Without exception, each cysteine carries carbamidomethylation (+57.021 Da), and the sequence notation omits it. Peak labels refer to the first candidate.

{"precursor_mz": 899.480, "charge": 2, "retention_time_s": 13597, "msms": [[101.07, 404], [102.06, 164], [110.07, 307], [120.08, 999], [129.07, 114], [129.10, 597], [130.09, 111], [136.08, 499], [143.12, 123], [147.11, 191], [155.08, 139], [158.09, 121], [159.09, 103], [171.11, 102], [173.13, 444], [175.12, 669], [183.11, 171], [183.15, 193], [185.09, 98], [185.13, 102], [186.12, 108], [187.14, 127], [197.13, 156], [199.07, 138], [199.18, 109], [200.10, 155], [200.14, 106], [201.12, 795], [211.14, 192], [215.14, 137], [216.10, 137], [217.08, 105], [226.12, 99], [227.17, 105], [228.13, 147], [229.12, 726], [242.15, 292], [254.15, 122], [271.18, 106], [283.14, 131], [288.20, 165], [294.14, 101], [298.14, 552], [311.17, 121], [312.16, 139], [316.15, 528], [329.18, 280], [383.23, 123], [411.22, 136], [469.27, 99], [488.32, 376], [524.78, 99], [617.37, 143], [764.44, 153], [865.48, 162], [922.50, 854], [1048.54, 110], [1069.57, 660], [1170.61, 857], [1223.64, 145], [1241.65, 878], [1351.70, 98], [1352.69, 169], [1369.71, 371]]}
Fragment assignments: 175.12 y1 | 288.20 y2 | 488.32 y4 | 865.48 y7 | 922.50 y8 | 1069.57 y9 | 1170.61 y10 | 1241.65 y11 | 1369.71 y12 | 229.12 b2 | 316.15 b3 | 158.09 y1-NH3 | 271.18 y2-NH3 | 1223.64 y11-H2O | 1351.70 y12-H2O | 1352.69 y12-NH3 | 298.14 b3-H2O | 411.22 b4-H2O | 201.12 a2 | 199.07 int. Q[Deamidated]S-H2O | 199.18 int. IL-CO | 200.10 int. QA | 217.08 int. Q[Deamidated]S | 227.17 int. IL | 242.15 int. LQ | 311.17 int. SLQ-H2O | 329.18 int. SLQ | 101.07 imm(Q) | 102.06 imm(E) | 120.08 imm(F)
Interpretation: VQ[Deamidated]SLQATFGTFESILR - 0.90
Molecular formula: C81H128N20O26
Intensity explained: 66%
Cleavages seen: 11 of 15
Source protein: Cytoskeleton-associated protein 4 (CKAP4, Q07065)
Order taken from the database: V1-Q2, T10-E12, S13-I14

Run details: Material from Homo sapiens was analysed. Proteolysis was carried out with trypsin. The peptide ions were fragmented by HCD.